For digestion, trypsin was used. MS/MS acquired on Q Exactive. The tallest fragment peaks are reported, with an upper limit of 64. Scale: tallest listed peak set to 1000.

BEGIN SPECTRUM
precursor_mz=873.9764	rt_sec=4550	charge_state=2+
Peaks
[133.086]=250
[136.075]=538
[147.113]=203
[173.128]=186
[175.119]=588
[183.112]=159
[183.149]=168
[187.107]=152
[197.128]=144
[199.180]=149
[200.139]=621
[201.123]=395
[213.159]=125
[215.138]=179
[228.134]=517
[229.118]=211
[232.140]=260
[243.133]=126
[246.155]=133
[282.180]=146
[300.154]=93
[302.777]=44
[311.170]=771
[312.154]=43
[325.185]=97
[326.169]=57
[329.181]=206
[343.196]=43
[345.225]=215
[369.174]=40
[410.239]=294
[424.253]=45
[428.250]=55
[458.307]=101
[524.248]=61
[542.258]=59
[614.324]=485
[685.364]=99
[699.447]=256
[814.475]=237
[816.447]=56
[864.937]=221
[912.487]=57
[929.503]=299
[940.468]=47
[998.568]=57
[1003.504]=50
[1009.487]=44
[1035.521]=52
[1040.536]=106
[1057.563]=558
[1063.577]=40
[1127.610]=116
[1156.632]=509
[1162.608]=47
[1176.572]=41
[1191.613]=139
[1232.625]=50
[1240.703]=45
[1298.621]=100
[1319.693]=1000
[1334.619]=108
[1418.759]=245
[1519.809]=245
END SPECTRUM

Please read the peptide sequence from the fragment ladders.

With m/z 873.9764 and charge 2+, the precursor has a neutral mass of 1745.938 Da.

y-ion series, C-terminus onward, starting at 19.018 (water plus a proton):
y1 175.119: +156.101 = R
y2 232.140: +57.021 = G
y3 345.225: +113.085 = L/I
y4 458.307: +113.082 = L/I
y6 699.447: +241.140 = a gap consistent with L/I + Q
y7 814.475: +115.028 = D
y8 929.503: +115.028 = D
y9 1057.563: +128.060 = Q
y10 1156.632: +99.069 = V
y11 1319.693: +163.061 = Y
y12 1418.759: +99.066 = V
y13 1519.809: +101.050 = T
The gap from the last y ion to the whole peptide (MH+) is 227.14, which corresponds to a gap consistent with A + R, or L/I + N, or Q + V

Reading from the N-terminal end, the b series starts at a proton (1.007):
b2 228.134: +227.127 = a gap consistent with A + R, or L/I + N, or Q + V
b3 329.181: +101.047 = T
b4 428.250: +99.069 = V

From these steps alone: <227.127>TVYVQDD<241.140>LLGR. Mass does not tell L from I, so L stands for either.

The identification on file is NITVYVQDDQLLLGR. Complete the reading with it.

227.127: NI, 227.127 by calculation
241.140: QL, 241.143 by calculation
Total: 1745.931 Da calculated, 1745.938 Da from the precursor.

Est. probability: 0.99
Peak identities: 175.119 is y1 +R; 232.140 is y2 +G; 345.225 is y3 +L; 458.307 is y4 +L; 699.447 is y6 +QL; 814.475 is y7 +D; 929.503 is y8 +D; 1057.563 is y9 +Q; 1156.632 is y10 +V; 1319.693 is y11 +Y; 1418.759 is y12 +V; 1519.809 is y13 +T; 228.134 is b2 +NI; 329.181 is b3 +T; 428.250 is b4 +V; 912.487 is y8-NH3; 1040.536 is y9-NH3; 311.170 is b3-H2O; 312.154 is b3-NH3; 410.239 is b4-H2O; 200.139 is a2; 173.128 is TV-CO internal; 183.112 is TV-H2O internal; 197.128 is IT-H2O internal; 201.123 is TV internal; 215.138 is IT internal; 136.075 is imm(Y)